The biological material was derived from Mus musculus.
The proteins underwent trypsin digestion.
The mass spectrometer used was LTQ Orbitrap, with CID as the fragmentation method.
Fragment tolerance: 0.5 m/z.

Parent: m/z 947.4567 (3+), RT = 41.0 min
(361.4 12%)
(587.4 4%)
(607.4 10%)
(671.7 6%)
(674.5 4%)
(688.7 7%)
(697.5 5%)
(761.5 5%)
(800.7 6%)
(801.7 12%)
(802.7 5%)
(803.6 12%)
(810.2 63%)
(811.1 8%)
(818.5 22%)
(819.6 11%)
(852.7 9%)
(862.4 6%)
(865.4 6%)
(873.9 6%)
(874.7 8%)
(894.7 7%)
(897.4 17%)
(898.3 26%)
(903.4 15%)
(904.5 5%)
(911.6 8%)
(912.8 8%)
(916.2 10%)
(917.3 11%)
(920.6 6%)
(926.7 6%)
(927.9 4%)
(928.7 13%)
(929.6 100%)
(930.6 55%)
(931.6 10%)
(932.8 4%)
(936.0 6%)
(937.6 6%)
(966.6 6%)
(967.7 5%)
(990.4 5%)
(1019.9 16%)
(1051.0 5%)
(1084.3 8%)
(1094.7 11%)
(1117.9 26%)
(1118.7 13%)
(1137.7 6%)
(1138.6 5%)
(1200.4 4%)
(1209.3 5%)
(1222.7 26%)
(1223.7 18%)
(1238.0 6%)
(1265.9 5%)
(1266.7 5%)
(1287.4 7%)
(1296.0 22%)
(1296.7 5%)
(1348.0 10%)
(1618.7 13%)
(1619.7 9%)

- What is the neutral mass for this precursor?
  Multiplying (m/z − 1.00728) by 3 gives a neutral mass of 2839.348 Da.

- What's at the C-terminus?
  K, that is, lysine.

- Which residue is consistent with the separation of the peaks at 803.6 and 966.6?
  With a residue mass of 163.1, tyrosine (Y) matches the gap of 163.0.

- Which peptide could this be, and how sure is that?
  HIPTSAPVYQQPQQQQM(ox)TSSYGGYK [fairly confident, 90%]

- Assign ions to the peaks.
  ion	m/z
y5	587.4
b6	607.4
y6	674.5
y12 2+	697.5
b8	803.6
y14 2+	810.2
b15 2+	852.7
y8	862.4
y15 2+	873.9
b9	966.6
b9 13C	967.7
y17 2+	1019.9
b19 2+	1084.3
b10	1094.7
y19 2+	1117.9
y10	1137.7
y10 13C	1138.6
b21 2+	1209.3
b11	1222.7
b11 13C	1223.7
y23 2+	1296.0
b24 2+	1348.0
y14	1618.7
y14 13C	1619.7